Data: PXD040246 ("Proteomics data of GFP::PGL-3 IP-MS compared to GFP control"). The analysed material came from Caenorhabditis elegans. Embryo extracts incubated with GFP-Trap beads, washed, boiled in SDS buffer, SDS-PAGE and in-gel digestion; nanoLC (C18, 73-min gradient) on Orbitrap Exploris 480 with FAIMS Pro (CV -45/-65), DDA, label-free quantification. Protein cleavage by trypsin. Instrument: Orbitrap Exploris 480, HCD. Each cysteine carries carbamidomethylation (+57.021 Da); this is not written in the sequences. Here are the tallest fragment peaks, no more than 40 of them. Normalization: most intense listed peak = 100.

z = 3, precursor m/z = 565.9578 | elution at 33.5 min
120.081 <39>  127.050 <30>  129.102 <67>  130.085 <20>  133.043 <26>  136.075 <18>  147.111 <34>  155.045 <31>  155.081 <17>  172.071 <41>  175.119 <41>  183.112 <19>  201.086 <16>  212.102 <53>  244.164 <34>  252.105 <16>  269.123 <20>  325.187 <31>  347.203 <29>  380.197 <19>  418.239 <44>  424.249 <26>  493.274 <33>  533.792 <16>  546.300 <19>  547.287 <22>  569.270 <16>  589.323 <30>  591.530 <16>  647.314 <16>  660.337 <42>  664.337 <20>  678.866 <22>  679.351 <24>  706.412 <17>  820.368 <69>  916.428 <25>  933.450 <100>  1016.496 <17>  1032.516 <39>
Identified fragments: 133.043 (C(cam) immonium), 155.045 (b2-NH3), 172.071 (b2), 175.119 (y1), 212.102 (int. NP), 269.123 (b3), 325.187 (int. PNI), 347.203 (y3), 418.239 (y4), 493.274 (int. PAPNI), 546.300 (y5), 647.314 (b7-NH3), 660.337 (y6), 664.337 (b7), 820.368 (y7), 916.428 (y8-NH3), 933.450 (y8), 1032.516 (y9)
Putative IDs:
* GNPAPNIVLCNQAATR (confidence 99%)
Calculated monoisotopic mass: 1694.8522 Da | Share of listed intensity explained: 56% | Bonds covered: 10 of 15 | Protein: Mediator of RNA polymerase II transcription subunit 17 (mdt-17, Q9NAL4) | Species: Caenorhabditis elegans | Order not shown by the fragments: G1-N2, A4-I7, A14-T15